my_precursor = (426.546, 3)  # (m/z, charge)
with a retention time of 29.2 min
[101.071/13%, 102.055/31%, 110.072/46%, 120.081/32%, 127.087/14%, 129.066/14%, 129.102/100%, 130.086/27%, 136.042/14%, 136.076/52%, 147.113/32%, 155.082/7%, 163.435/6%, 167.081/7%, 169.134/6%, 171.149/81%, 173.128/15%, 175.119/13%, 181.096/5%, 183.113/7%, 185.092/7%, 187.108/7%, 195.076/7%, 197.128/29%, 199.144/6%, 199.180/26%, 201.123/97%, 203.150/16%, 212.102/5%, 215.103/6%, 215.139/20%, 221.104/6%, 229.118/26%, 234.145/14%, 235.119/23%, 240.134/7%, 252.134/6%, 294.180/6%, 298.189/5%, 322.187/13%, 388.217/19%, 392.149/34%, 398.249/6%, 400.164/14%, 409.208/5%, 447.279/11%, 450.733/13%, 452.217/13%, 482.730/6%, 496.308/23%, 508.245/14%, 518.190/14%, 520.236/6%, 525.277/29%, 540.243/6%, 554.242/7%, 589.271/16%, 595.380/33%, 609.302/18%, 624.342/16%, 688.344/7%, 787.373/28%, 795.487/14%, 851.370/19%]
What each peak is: {"y1": 147.113, "y2": 234.145, "y4": 452.217, "y5": 589.271, "y6": 688.344, "y7": 851.370, "y8²⁺": 482.730, "y9²⁺": 540.243, "b2": 199.144, "y1-H2O": 129.102, "y1-NH3": 130.086, "y4-CH4SO": 388.217, "y5-CH4SO": 525.277, "y6-CH4SO": 624.342, "y7-CH4SO": 787.373, "y8-CH4SO²⁺": 450.733, "y9-CH4SO²⁺": 508.245, "a2": 171.149, "DLM(diox) internal": 392.149, "M(diox)VH internal": 400.164, "imm(H)": 110.072}
Call: VVDLM(diox)VHM(ox)ASK (75%)
Observed mass: 1276.616 Da

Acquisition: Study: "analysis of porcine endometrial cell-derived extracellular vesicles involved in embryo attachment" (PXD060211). In terms of species, the sample is from Sus scrofa domesticus. EVs isolated from serum-free conditioned medium of primary endometrial cells; proteins separated by 12.5% SDS-PAGE, in-gel trypsin digestion; nano-RP C18 LC (100 min gradient) on Q Exactive Plus, DDA; emPAI quantification. Sample details: strain: primary endometrial cells; material: extracellular vesicles from cell culture medium; medium: DMEM without fetal bovine serum. Digestion was done with trypsin.